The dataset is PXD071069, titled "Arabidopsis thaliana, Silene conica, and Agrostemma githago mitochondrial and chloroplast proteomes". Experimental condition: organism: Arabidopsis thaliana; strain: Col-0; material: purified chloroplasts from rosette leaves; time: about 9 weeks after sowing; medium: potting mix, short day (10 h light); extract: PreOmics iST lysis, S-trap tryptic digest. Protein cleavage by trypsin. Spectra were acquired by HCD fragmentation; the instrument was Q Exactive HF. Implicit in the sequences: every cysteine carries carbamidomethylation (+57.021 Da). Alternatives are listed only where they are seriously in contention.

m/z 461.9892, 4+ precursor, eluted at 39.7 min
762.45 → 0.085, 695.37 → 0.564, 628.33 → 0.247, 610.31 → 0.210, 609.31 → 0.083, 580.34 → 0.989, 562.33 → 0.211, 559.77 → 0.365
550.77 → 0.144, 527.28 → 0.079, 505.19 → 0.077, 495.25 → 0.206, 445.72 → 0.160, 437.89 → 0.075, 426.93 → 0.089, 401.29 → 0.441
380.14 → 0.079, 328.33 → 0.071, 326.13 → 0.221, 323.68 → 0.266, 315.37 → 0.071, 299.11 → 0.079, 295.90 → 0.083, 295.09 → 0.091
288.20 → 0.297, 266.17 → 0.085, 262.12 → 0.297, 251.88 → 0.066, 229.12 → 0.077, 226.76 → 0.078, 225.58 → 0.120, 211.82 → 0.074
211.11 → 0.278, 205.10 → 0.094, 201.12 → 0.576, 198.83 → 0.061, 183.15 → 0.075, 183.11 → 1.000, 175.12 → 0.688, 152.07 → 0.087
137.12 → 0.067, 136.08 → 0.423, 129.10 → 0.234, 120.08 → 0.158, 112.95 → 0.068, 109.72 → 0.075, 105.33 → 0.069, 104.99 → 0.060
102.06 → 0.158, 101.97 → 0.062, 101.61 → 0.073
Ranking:
- KPETATVEVEDDSIRR 0.99
Modifications: none
Calculated mass: 1843.9276 Da
Share of listed intensity explained: 26%
Cleavages seen: 8 of 15
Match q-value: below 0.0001
Observed mass: 1843.928 Da
Residues the ladder does not order: K1-A5, E10-D11, S13-R15
Assignments:
762.45 → 0.085 <?>, 695.37 → 0.564 <?>, 628.33 → 0.247 <b6>, 610.31 → 0.210 <b6-H2O>, 609.31 → 0.083 <y10^2>, 580.34 → 0.989 <?>, 562.33 → 0.211 <?>, 559.77 → 0.365 <y9^2>
550.77 → 0.144 <y9-H2O^2>, 527.28 → 0.079 <b5>, 505.19 → 0.077 <?>, 495.25 → 0.206 <y8^2>, 445.72 → 0.160 <y7^2>, 437.89 → 0.075 <?>, 426.93 → 0.089 <?>, 401.29 → 0.441 <?>
380.14 → 0.079 <?>, 328.33 → 0.071 <?>, 326.13 → 0.221 <?>, 323.68 → 0.266 <y5^2>, 315.37 → 0.071 <?>, 299.11 → 0.079 <?>, 295.90 → 0.083 <?>, 295.09 → 0.091 <?>
288.20 → 0.297 <?>, 266.17 → 0.085 <y4^2>, 262.12 → 0.297 <?>, 251.88 → 0.066 <?>, 229.12 → 0.077 <?>, 226.76 → 0.078 <?>, 225.58 → 0.120 <?>, 211.82 → 0.074 <?>
211.11 → 0.278 <?>, 205.10 → 0.094 <?>, 201.12 → 0.576 <?>, 198.83 → 0.061 <?>, 183.15 → 0.075 <?>, 183.11 → 1.000 <?>, 175.12 → 0.688 <y1>, 152.07 → 0.087 <?>
137.12 → 0.067 <?>, 136.08 → 0.423 <?>, 129.10 → 0.234 <?>, 120.08 → 0.158 <?>, 112.95 → 0.068 <?>, 109.72 → 0.075 <?>, 105.33 → 0.069 <?>, 104.99 → 0.060 <?>
102.06 → 0.158 <Imm-E>, 101.97 → 0.062 <?>, 101.61 → 0.073 <?>